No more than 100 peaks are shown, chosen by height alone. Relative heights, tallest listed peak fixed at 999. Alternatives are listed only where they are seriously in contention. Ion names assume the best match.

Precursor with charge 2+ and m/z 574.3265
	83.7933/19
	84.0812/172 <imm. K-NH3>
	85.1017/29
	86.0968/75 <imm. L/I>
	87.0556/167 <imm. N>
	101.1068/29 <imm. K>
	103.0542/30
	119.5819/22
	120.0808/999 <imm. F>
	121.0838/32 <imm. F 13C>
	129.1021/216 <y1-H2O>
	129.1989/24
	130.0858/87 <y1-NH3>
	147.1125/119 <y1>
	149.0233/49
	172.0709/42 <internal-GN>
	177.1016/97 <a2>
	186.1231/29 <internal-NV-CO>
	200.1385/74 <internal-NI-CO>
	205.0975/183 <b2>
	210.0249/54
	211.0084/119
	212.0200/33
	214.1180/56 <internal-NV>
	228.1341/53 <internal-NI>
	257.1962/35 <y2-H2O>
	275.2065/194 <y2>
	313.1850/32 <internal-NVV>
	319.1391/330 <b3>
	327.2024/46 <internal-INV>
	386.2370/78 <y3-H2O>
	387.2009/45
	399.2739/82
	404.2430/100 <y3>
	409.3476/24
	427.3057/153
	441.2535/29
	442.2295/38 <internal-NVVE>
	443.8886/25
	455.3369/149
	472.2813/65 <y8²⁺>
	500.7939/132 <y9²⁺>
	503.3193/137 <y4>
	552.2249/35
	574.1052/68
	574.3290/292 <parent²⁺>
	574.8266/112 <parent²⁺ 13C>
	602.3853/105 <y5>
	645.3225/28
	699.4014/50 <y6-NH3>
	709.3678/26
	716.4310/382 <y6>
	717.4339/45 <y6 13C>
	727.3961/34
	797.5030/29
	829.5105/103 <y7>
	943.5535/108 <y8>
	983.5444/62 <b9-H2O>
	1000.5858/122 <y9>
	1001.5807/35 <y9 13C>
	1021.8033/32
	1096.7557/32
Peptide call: FGNINVVEKK [0.99]
Molecular formula: C52H86N14O15 | Matched intensity: 81% | Bond coverage: 9 of 9 | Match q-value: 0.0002 | Observed mass: 1146.638 Da | Order not fixed by the main ion series: none

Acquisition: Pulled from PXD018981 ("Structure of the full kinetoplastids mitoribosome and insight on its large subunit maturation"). The study's record names Leishmania tarentolae and Trypanosoma cruzi cruzi. enzyme=trypsin. Data acquired on Q Exactive.